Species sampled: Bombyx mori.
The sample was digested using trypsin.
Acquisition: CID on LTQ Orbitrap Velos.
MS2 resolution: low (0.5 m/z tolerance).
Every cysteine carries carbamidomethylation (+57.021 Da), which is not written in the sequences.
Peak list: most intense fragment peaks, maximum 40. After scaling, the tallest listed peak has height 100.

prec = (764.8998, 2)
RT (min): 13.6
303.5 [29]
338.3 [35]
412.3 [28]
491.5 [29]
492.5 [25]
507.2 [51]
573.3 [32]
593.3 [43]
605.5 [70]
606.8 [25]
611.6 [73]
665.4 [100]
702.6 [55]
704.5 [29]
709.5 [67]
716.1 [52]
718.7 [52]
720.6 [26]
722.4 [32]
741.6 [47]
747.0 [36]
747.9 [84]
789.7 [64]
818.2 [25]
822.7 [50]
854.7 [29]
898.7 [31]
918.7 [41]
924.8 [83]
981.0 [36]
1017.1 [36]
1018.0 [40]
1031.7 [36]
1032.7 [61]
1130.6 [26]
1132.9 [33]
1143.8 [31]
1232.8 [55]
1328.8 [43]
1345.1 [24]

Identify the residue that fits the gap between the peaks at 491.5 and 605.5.
Measured gap 114.0 versus residue mass 114.0: a match to asparagine (N).

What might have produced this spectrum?
* LSPAEIEALNTENK - 99%

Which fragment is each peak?
924.8 b9, 611.6 b6, 605.5 y5, 789.7 y7, 718.7 y6, 1328.8 y12, 918.7 y8, 1031.7 y9, 491.5 y4